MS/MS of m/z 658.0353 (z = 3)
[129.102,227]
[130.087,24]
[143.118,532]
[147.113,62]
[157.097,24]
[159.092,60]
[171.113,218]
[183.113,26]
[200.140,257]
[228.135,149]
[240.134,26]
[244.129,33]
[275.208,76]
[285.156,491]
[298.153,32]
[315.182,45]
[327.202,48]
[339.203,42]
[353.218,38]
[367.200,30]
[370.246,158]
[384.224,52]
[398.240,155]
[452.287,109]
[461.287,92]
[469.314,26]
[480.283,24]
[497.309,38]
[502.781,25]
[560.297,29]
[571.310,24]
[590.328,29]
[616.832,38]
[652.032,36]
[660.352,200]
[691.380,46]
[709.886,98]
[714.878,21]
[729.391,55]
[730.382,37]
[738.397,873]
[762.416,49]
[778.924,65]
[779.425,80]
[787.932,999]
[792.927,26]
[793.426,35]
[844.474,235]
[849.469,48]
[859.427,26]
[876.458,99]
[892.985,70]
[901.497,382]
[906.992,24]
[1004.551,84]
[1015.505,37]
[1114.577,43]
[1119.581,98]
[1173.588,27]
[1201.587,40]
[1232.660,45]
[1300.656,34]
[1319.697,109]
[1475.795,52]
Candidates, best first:
1. GLNIVGVSLDKNATEWKK: confident, 99%
Calculated mass: 1971.0789 Da; Cleavages seen: 16 of 17; From protein: Alkyl hydroperoxide reductase/ Thiol specific antioxidant/ Mal allergen (Celly_2819, F0RBI6); Protein positions: 291-308; Species: Cellulophaga lytica; Measured neutral mass: 1971.084 Da
Matched peaks: 129.102: y1-H2O | 130.087: y1-NH3 | 143.118: a2 | 147.113: y1 | 157.097: int(VG) | 159.092: Imm-W | 171.113: b2 | 200.140: int(LN-CO) | 228.135: int(LN) | 244.129: int(DK) | 275.208: y2 | 285.156: b3 | 315.182: int(WK) | 327.202: int(NIV) | 370.246: a4 | 384.224: int(NIVG) | 398.240: b4 | 461.287: y3 | 469.314: a5 | 480.283: b5-NH3 | 497.309: b5 | 502.781: y8²⁺ | 560.297: y9²⁺ | 590.328: y4 | 616.832: y10²⁺ | 652.032: precursor-H2O³⁺ | 660.352: y11²⁺ | 691.380: y5 | 709.886: y12²⁺ | 729.391: y13-H2O²⁺ | 738.397: y13²⁺ | 762.416: y6 | 778.924: y14-H2O²⁺ | 779.425: y14-NH3²⁺ | 787.932: y14²⁺ | 844.474: y15²⁺ | 859.427: y7-NH3 | 876.458: y7 | 892.985: y16-NH3²⁺ | 901.497: y16²⁺ | 1004.551: y8 | 1119.581: y9 | 1232.660: y10 | 1319.697: y11 | 1475.795: y13

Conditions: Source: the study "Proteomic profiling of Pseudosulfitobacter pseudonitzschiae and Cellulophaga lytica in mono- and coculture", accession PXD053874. Organisms in this study: Cellulophaga lytica and Pseudosulfitobacter pseudonitzschiae. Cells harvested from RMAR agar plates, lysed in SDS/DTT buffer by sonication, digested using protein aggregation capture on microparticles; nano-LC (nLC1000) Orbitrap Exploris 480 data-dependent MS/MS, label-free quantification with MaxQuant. Sample details: material: cells from agar colonies; medium: RMAR agar (1.2% agar). Protein digestion was performed with trypsin. Fragmentation by HCD; spectra measured on Orbitrap Exploris 480.